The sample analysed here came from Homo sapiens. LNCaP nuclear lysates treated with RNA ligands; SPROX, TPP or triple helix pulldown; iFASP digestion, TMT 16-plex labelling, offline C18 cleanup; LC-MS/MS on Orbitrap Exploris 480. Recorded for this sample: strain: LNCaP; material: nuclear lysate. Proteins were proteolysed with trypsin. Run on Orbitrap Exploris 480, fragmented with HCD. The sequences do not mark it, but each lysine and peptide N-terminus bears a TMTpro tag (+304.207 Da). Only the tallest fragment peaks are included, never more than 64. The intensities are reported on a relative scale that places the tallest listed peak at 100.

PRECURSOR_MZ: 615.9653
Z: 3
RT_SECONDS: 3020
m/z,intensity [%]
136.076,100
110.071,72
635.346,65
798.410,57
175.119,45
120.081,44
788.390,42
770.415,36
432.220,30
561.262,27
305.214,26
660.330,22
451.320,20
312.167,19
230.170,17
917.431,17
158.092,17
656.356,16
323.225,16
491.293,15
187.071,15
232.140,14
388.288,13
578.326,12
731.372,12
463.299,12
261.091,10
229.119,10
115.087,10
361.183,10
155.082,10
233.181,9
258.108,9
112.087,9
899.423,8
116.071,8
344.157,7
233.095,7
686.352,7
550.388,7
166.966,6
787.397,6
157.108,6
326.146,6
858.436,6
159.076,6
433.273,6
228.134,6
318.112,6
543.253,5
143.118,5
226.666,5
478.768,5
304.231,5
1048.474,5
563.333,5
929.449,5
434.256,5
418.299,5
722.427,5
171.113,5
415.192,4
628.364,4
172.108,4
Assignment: WSGYMEGAVEAGER
Probability: 99%
Formula: C74[13C]7H121N19[15N]2O26S
Calculated mass: 1844.8688 Da
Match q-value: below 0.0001
Neutral mass: 1844.874 Da
Order taken from the database: G12-E13
Fragment matches:
y1 +R	175.12
y3 +GE	361.18
y4 +A	432.22
y5 +E	561.26
y6 +V	660.33
y7 +A	731.37
y8 +G	788.39
y9 +E	917.43
y10 +M	1048.47
b1 +W	491.29
b2 +S	578.33
b3 +G	635.35
b4 +Y	798.41
b5 +M	929.45
y1-H2O	157.11
y1-NH3	158.09
y3-NH3	344.16
y4-NH3	415.19
y5-H2O	543.25
y9-H2O	899.42
a1	463.30
a4	770.42
internal AV-CO	143.12
internal EG-CO	159.08
internal AV	171.11
internal EG	187.07
internal GAV	228.13
internal VE	229.12
internal ME-CO	233.10
internal EGA	258.11
internal ME	261.09
internal MEG	318.11
Imm-R-NH3	112.09
Imm-Y	136.08
intact tag	305.21